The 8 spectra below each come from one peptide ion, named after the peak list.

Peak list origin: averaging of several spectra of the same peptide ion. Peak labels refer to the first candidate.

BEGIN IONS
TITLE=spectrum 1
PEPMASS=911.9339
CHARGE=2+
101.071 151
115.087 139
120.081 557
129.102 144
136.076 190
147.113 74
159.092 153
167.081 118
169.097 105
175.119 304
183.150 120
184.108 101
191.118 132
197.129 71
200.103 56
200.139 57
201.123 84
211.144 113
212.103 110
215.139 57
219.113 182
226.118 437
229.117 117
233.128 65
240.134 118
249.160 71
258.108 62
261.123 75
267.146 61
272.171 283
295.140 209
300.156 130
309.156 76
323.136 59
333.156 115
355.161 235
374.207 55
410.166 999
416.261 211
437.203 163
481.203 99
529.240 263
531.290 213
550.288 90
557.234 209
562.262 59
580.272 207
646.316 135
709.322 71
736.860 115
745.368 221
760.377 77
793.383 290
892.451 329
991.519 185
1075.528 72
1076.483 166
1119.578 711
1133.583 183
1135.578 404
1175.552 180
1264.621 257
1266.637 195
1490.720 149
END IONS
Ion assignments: immonium Q 101.071 | immonium F 120.081 | y1+ 175.119 | a2+ 191.118 | b2+ 219.113 | int PQE 355.161 | y3+ 416.261 | y4+ 531.290 | y5+ 646.316 | y13-NH3++ 736.860 | y13++ 745.368 | y6+ 793.383 | y7+ 892.451 | y8+ 991.519 | y10+ 1135.578 | y11+ 1264.621
Leading candidate: FAN[Deamidated]PQEGSVVFDDQIR
Chance of being right: 98%
Other contenders: nothing close
PTMs: deamidation on N3
Monoisotopic mass: 1821.8533 Da
Bonds covered: 11 of 15
From protein: Glutamate--tRNA ligase (gltX, P04805)

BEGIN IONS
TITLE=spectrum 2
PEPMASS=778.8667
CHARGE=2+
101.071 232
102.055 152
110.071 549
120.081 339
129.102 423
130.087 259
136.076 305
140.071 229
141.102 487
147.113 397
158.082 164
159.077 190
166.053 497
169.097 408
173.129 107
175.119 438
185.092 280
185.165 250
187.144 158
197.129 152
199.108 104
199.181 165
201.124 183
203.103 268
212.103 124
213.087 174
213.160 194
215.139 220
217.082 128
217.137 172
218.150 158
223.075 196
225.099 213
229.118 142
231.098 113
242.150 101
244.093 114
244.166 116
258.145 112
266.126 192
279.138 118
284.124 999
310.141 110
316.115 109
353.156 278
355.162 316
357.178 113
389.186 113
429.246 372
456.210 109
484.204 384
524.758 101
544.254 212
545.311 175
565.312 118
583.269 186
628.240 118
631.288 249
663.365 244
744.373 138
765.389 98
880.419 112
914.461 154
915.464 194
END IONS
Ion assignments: immonium Q 101.071 | a1+ 102.055 | immonium H 110.071 | y1+ 166.053 | a2+ 203.103 | b2-H2O+ 213.087 | y2-CH4SO+ 215.139 | b2+ 231.098 | y2+ 279.138 | b3-H2O+ 310.141 | y3-H2O+ 389.186 | y4+ 544.254 | y5+ 631.288 | y6+ 744.373
Leading candidate: ETPADAEVISHQLM[Oxidation]
Chance of being right: 90%
Other contenders: nothing close
PTMs: oxidation on M14
Monoisotopic mass: 1555.7188 Da
Bonds covered: 6 of 13
From protein: Proline--tRNA ligase (proS, P16659)

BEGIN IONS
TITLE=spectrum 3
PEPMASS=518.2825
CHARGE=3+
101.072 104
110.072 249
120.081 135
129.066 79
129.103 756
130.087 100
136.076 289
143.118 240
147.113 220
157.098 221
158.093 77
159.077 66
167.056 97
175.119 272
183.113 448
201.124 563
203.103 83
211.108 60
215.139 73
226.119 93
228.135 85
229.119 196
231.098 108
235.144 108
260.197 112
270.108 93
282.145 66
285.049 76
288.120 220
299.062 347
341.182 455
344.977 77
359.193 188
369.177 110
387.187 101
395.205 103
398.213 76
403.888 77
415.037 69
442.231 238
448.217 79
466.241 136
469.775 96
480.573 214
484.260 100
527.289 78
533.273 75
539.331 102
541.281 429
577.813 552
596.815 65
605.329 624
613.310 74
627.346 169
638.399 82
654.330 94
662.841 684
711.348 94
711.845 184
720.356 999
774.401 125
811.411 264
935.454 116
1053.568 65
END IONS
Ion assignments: immonium H 110.072 | y1-H2O+ 129.103 | y1-NH3+ 130.087 | y1+ 147.113 | a2+ 201.124 | b2-H2O+ 211.108 | b2+ 229.119 | y2+ 260.197 | b3-H2O+ 282.145 | int AVTD 387.187 | y9++ 469.775 | y10++ 527.289 | y5+ 539.331 | y11++ 577.813 | y12++ 627.346 | y6+ 638.399 | y10+ 1053.568
Leading candidate: EVAVTDGDKVAAHIK
Chance of being right: 99%
Other contenders: nothing close
PTMs: none
Monoisotopic mass: 1551.8257 Da
Bonds covered: 9 of 14

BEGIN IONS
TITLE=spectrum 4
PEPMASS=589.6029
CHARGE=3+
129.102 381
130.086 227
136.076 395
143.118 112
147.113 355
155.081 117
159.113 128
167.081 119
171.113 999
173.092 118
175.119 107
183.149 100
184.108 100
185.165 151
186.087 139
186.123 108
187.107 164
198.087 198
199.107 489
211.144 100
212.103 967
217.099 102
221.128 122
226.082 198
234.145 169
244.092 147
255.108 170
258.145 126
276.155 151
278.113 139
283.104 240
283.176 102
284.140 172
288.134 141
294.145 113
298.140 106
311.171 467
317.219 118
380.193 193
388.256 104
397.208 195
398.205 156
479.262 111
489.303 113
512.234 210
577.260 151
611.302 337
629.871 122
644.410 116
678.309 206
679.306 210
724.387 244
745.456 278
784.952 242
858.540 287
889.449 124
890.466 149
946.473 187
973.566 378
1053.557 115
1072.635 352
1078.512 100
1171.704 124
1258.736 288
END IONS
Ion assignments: y1-H2O+ 129.102 | y1-NH3+ 130.086 | immonium Y 136.076 | y1+ 147.113 | y3++ 199.107 | b2-H2O+ 217.099 | y2+ 234.145 | b3-H2O+ 288.134 | y3+ 397.208 | y4+ 512.234 | y5+ 611.302 | y6+ 724.387
Leading candidate: FSATFDDQMLVDYSK
Chance of being right: 90%
Other contenders: nothing close
PTMs: none
Monoisotopic mass: 1765.7869 Da
Bonds covered: 6 of 14
From protein: Glucose-6-phosphate isomerase (pgi, P0A6T1)

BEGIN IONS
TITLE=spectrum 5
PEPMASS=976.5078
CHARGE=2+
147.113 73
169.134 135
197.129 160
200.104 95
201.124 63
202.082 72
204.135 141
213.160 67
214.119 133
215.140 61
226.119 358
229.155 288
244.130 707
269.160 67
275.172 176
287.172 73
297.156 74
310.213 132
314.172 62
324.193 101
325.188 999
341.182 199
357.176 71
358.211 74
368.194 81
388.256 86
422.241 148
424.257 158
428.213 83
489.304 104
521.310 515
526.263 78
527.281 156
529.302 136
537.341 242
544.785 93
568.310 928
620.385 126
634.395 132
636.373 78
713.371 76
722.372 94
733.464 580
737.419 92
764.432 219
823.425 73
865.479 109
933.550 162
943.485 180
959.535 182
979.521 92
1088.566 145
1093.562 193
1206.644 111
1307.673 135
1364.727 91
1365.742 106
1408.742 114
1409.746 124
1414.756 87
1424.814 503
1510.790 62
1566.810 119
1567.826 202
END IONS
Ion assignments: y1+ 147.113 | b3+ 202.082 | y2+ 204.135 | y3+ 275.172 | b4-H2O+ 297.156 | b5-H2O+ 368.194 | y4+ 388.256 | y5+ 489.304 | b7-H2O+ 526.263 | y6+ 636.373 | y7+ 737.419 | y9+ 865.479 | y10+ 979.521 | y11+ 1093.562 | y12+ 1206.644 | y14+ 1408.742 | y14+ M+1 1409.746 | y16+ 1566.810 | y16+ M+1 1567.826
Leading candidate: GGSLAGTTTLNNGATFTLAGK
Chance of being right: 99%
Other contenders: nothing close
PTMs: none
Monoisotopic mass: 1951.0011 Da
Bonds covered: 14 of 20

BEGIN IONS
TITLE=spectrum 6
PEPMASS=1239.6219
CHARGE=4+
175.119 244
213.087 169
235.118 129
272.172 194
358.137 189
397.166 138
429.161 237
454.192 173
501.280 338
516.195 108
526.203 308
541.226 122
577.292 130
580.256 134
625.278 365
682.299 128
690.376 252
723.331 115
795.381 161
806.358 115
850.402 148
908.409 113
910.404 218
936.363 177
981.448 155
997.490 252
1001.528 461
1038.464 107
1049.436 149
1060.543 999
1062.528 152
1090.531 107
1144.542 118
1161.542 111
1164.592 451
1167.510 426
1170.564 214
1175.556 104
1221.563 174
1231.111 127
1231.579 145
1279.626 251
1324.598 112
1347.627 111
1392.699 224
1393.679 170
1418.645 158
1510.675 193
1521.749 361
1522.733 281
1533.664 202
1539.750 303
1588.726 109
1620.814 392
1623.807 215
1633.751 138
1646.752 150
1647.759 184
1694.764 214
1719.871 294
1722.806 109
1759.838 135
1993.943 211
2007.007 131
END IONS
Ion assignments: y1+ 175.119 | y9++ 501.280 | y5+ 577.292 | y6+ 690.376 | y9+ 1001.528 | y19++ 1060.543 | y10+ 1164.592 | b20++ 1175.556 | b11-NH3+ 1221.563 | b21-NH3++ 1231.111 | y11+ 1279.626 | y12+ 1392.699 | b24++ 1418.645 | y13+ 1521.749 | y13+ M+1 1522.733 | y14+ 1620.814 | y15+ 1719.871 | y18+ 2007.007
Leading candidate: GFM[Oxidation]LEEN[Deamidated]VISTKPRFHFIADKQN[Deamidated]DISSIVVELDYPVDISEVSR
Chance of being right: 90%
Other contenders: nothing close
PTMs: oxidation on M3, deamidation on N7 and deamidation on N23
Monoisotopic mass: 4954.4586 Da
Bonds covered: 13 of 42

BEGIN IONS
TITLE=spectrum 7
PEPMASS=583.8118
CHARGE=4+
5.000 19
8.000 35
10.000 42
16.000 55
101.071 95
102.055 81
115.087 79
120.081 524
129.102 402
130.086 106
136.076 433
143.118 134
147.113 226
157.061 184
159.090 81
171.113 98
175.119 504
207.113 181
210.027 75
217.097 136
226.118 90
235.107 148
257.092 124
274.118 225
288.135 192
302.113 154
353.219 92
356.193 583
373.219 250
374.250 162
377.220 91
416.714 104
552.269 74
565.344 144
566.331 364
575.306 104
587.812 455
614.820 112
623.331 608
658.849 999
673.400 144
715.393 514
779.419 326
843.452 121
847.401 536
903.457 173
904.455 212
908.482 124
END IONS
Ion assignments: immonium Q 101.071 | immonium E 102.055 | immonium F 120.081 | int AV-CO 143.118 | int AV 171.113 | y1+ 175.119 | a2+ 207.113 | b2-H2O+ 217.097 | b2+ 235.107 | b3-H2O+ 288.135 | y3+ 374.250 | y11++ 587.812 | y12-NH3++ 614.820 | y12++ 623.331 | y13++ 658.849 | y6+ 673.400 | y14++ 715.393 | y16++ 779.419 | y17++ 843.452 | b9+ 903.457
Leading candidate: FSAVLEQGAIAAGSDNKAIN[Deamidated]KAR
Chance of being right: 85%
Other contenders: something else 15%
PTMs: deamidation on N20
Monoisotopic mass: 2331.2183 Da
Bonds covered: 10 of 22

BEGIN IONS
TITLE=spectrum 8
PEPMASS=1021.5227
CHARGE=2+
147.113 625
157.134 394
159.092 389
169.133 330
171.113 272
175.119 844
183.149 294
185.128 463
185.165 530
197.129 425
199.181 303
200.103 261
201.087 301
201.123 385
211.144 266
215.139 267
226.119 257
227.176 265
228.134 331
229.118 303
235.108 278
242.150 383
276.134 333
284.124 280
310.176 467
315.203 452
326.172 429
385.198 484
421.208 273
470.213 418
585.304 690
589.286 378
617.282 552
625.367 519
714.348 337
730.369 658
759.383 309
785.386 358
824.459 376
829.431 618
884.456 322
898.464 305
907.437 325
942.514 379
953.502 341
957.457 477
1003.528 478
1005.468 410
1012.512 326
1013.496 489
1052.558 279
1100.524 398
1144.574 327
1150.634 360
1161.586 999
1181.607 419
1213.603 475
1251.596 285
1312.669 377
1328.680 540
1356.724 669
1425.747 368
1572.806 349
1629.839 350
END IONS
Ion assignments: y1+ 147.113 | b3+ 276.134 | y2+ 310.176 | y3-NH3+ 421.208 | b5+ 470.213 | y4+ 585.304 | a6+ 589.286 | b6+ 617.282 | y5+ 714.348 | b7+ 730.369 | y6+ 785.386 | b8+ 829.431 | y7+ 898.464 | b9+ 942.514 | precursor-H2O++ 1012.512 | y8+ 1013.496 | y9+ 1100.524 | b11+ 1144.574 | y10+ 1213.603 | y11+ 1312.669 | b13+ 1328.680 | y12+ 1425.747 | y13+ 1572.806 | y14+ 1629.839
Leading candidate: GFAHGFLVLSDIAEFQYK
Chance of being right: 99%
Other contenders: nothing close
PTMs: none
Monoisotopic mass: 2041.0309 Da
Bonds covered: 14 of 17
From protein: dTDP-4-dehydrorhamnose 3,5-epimerase (rfbC, P37745)

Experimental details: This one is from Escherichia coli. Method used for fragmentation: HCD.